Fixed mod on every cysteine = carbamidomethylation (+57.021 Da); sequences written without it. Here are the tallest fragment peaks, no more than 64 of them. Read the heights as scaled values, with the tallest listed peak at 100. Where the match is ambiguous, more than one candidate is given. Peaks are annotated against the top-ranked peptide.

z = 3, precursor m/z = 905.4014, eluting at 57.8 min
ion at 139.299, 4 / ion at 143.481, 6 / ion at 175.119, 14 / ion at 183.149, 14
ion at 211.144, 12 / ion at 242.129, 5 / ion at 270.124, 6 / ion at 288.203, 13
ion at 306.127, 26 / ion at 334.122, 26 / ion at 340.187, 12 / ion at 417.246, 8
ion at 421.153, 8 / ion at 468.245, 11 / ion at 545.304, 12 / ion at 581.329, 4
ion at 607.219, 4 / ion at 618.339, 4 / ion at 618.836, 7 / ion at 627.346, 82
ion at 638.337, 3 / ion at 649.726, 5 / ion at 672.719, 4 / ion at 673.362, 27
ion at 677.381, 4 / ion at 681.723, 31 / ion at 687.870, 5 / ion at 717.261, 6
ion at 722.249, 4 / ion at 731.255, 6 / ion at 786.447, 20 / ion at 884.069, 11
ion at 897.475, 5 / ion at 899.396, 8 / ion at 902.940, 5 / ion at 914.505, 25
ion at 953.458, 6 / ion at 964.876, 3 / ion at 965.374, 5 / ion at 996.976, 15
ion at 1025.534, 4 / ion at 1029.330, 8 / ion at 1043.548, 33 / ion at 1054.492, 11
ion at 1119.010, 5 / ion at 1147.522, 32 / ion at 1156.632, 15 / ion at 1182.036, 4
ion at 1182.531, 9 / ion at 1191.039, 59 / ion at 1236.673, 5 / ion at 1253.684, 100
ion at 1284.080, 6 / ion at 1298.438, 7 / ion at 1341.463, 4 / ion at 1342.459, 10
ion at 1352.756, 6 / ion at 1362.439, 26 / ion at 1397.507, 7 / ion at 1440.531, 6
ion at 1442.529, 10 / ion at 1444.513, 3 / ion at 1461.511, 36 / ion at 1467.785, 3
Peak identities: 175.119: y1 +R | 288.203: y2 +I | 417.246: y3 +E | 545.304: y4 +Q | 673.362: y5 +Q | 786.447: y6 +I | 914.505: y7 +Q | 1043.548: y8 +E | 1156.632: y9 +L | 1253.684: y10 +P | 627.346: y10 2+ | 1352.756: y11 +V | 902.940: y15 2+ | 953.458: y16 2+ +T | 996.976: y17 2+ +S | 1054.492: y18 2+ +D | 1119.010: y19 2+ +E | 1147.522: y20 2+ +G | 1191.039: y21 2+ +S | 1284.080: y22 2+ +W | 334.122: b2 +M(ox)W | 421.153: b3 +S | 607.219: b5 +GE | 722.249: b6 +D | 1362.439: b12 | 1461.511: b13 +V | 897.475: y7-NH3 | 1025.534: y8-H2O | 618.339: y10-H2O 2+ | 618.836: y10-NH3 2+ | 1182.036: y21-H2O 2+ | 1182.531: y21-NH3 2+ | 270.124: b2-CH4SO | 1298.438: b12-CH4SO | 1397.507: b13-CH4SO | 306.127: a2 | 884.069: precursor-CH4SO 3+ | 899.396: precursor-H2O 3+ | 183.149: internal-PL-CO | 211.144: internal-PL | 340.187: internal-PLE | 468.245: internal-PLEQ | 581.329: internal-PLEQI
Sequence: M(ox)WSGEDSTAEDDVPLEQIQQEIR with a sodium ion in place of a proton (+21.982 Da); the site is not settled 75%; or MW(ox)SGEDSTAEDDVPLEQIQQEIR plus a sodium ion in place of a proton (+21.982 Da), site not determined 15%
Protein match: Condensin complex subunit dpy-26 (dpy-26, G5EGE9)
Protein's organism: Caenorhabditis elegans

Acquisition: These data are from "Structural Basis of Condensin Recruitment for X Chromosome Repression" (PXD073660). The sample was taken from Caenorhabditis elegans. The study asks how the C. elegans dosage compensation condensin IDC is recruited to the X chromosomes and identifies SDC-3 as an adaptor binding the DPY-27 elbow. Purified recombinant condensin IDC subcomplexes and SDC-3 fragments were cross-linked with BS3 and analysed by cross-linking mass spectrometry to support cryo-EM structural modelling. Sample details: treatment: BS3 cross-linking; dose: 0.5 mM BS3; extract: in-gel trypsin digest of cross-linked bands. Digestion was done with trypsin. Instrument: Orbitrap Ascend.